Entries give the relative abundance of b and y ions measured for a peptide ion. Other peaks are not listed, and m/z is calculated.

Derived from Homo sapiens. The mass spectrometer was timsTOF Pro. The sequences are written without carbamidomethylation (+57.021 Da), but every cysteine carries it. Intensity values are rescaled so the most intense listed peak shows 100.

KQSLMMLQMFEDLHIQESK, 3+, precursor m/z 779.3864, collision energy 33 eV
MZ 416.7246 | relInt 100 | ion b7^2
MZ 427.7402 | relInt 34 | ion y7^2
MZ 457.2769 | relInt 51 | ion b4
MZ 491.2460 | relInt 67 | ion y4
MZ 604.3301 | relInt 57 | ion y5
MZ 623.3091 | relInt 39 | ion y10^2
MZ 741.3890 | relInt 62 | ion y6
MZ 752.8586 | relInt 100 | ion y12^2
MZ 854.4730 | relInt 66 | ion y7
MZ 960.5005 | relInt 57 | ion b8
MZ 969.5000 | relInt 61 | ion y8
MZ 987.4859 | relInt 67 | ion b16^2
MZ 1095.5232 | relInt 66 | ion b18^2
MZ 1098.5426 | relInt 16 | ion y9
MZ 1104.5286 | relInt 61 | ion y18^2
MZ 1245.6110 | relInt 16 | ion y10
MZ 1367.6520 | relInt 18 | ion b11
MZ 1482.6790 | relInt 43 | ion b12
MZ 1595.7631 | relInt 30 | ion b13

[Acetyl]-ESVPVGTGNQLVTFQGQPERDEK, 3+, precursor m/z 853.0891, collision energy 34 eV
MZ 547.2834 | relInt 85 | ion y4
MZ 611.3035 | relInt 13 | ion b6
MZ 717.3546 | relInt 53 | ion y12^2
MZ 773.3788 | relInt 83 | ion y6
MZ 837.9259 | relInt 100 | ion y14^2
MZ 923.4581 | relInt 36 | ion y16^2
MZ 1002.4927 | relInt 47 | ion y18^2
MZ 1052.0269 | relInt 66 | ion y19^2
MZ 1100.5532 | relInt 46 | ion y20^2

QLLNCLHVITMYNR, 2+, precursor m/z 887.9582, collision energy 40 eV
MZ 289.1619 | relInt 59 | ion y2
MZ 355.2340 | relInt 100 | ion b3
MZ 452.2252 | relInt 66 | ion y3
MZ 684.3134 | relInt 54 | ion y5
MZ 742.3916 | relInt 82 | ion b6
MZ 797.3975 | relInt 38 | ion y6
MZ 879.4506 | relInt 97 | ion b7
MZ 978.5189 | relInt 74 | ion b8
MZ 1033.5248 | relInt 36 | ion y8
MZ 1091.6030 | relInt 15 | ion b9
MZ 1146.6089 | relInt 71 | ion y9

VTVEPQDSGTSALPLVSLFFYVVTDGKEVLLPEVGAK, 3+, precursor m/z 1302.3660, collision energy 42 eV
MZ 429.2344 | relInt 88 | ion b4
MZ 769.3727 | relInt 62 | ion b7
MZ 1014.4738 | relInt 72 | ion b10
MZ 1172.5430 | relInt 76 | ion b12
MZ 1285.6271 | relInt 34 | ion b13
MZ 1310.7355 | relInt 100 | ion y24^2
MZ 1540.2974 | relInt 62 | ion b29^2